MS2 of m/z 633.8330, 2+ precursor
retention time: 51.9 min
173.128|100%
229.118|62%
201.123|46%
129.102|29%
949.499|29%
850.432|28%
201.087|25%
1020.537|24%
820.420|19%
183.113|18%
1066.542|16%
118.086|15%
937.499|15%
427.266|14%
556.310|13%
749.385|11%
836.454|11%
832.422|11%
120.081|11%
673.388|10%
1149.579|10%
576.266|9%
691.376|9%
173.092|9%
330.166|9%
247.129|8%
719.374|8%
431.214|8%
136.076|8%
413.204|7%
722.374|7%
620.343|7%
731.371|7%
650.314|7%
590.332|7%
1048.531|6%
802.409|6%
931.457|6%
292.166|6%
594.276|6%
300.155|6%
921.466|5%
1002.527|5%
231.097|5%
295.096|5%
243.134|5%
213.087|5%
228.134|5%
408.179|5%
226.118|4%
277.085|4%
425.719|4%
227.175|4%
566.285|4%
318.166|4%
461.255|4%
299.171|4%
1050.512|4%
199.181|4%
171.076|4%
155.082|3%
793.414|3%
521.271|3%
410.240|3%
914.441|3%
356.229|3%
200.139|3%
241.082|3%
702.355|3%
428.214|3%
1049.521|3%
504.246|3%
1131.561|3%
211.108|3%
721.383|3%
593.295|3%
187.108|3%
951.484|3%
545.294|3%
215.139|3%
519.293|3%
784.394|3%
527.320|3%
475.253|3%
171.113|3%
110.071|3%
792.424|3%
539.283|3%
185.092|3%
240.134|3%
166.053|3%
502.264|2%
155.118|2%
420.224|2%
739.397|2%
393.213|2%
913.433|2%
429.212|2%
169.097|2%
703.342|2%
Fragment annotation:
118.086,y1
136.076,Y immonium
171.113,internal-VA
173.092,internal-AE-CO
173.128,a2
183.113,b2-H2O
200.139,internal-QV-CO
201.087,internal-AE
201.123,b2
213.087,internal-ET-H2O
215.139,internal-LE-CO
228.134,internal-QV
229.118,y2-H2O
231.097,internal-ET
243.134,internal-LE
247.129,y2
292.166,internal-YK
299.171,internal-QVA
300.155,y3-H2O
318.166,y3
330.166,b3
356.229,internal-KQV
393.213,internal-TYK
413.204,b4-H2O
420.224,internal-YKQ
425.719,b7 2+
427.266,internal-KQVA
428.214,internal-QVAE
431.214,b4
475.253,b8 2+
502.264,b9-NH3 2+
519.293,internal-YKQV
521.271,internal-TYKQ
545.294,y5
566.285,b10-H2O 2+
576.266,b5-H2O
594.276,b5
673.388,y6
722.374,b6
832.422,b7-H2O
836.454,y7
850.432,b7
937.499,y8
949.499,b8
1002.527,b9-H2O
1020.537,b9
1048.531,y9-H2O
1049.521,y9-NH3
1066.542,y9
1131.561,b10-H2O
1149.579,b10
Likeliest peptide: SLETYKQVAEV (confident)
Error: +0.9 ppm | Intensity explained: 70% | Bonds covered: 9 of 10 | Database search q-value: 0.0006 | From protein: D-beta-hydroxybutyrate dehydrogenase, mitochondrial (BDH1, Q02338) | Location: 157-167 | Taxon: Homo sapiens | Stretches of unproven order: S1-L2

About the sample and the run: Species sampled: Homo sapiens. The sample: extract: HLA-I bound peptides (immunoprecipitation). No protease was used to prepare these peptides. MS2 spectra: HCD, acquired on Orbitrap Fusion Lumos.